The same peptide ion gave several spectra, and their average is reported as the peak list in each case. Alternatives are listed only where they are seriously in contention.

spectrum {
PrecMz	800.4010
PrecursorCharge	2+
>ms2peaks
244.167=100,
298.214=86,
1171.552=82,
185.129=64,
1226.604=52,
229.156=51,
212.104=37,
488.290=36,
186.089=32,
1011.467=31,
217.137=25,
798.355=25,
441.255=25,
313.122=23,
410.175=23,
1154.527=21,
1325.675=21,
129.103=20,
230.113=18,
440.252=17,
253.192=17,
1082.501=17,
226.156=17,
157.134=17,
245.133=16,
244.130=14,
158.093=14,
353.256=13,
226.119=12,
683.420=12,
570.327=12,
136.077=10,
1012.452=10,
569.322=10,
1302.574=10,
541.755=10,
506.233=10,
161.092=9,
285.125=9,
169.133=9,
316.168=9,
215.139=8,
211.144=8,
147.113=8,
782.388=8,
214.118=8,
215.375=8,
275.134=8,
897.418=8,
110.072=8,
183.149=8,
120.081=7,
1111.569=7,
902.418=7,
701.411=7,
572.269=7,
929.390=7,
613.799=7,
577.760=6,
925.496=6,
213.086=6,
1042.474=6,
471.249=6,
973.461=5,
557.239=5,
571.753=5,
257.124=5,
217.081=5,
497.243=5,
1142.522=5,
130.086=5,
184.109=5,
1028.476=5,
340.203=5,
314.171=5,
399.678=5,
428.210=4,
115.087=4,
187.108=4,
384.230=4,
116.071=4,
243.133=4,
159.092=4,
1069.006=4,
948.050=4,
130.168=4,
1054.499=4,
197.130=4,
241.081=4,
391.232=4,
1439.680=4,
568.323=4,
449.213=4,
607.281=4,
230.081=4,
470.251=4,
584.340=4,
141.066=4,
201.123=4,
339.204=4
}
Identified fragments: 157.13 [a2], 159.09 [Imm-W], 161.09 [y2], 185.13 [b2], 257.12 [y3-H2O], 275.13 [y3], 298.21 [b3], 316.17 [ALM internal], 497.24 [PQRD internal], 577.76 [y10-NH3^2+], 613.80 [b10^2+], 798.36 [PQRDWD internal], 925.50 [b8], 929.39 [y8-NH3], 1111.57 [b9], 1154.53 [y10-NH3], 1171.55 [y10], 1226.60 [b10], 1302.57 [y11], 1325.68 [b11], 1439.68 [b12]
Rank 1: LALMPQRDWDVNAA 99%
PTMs: none
Elemental formula: C70H110N20O21S
Calculated monoisotopic mass: 1598.7875 Da
Intensity explained: 33%
Backbone bonds with an ion: 8 of 13
Source protein: Catalase-peroxidase (katG, P13029)
Protein's organism: Escherichia coli
Residues the ladder does not order: L1-A2, P5-D8

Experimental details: Sample origin: Escherichia coli. Peptide fragmentation: HCD.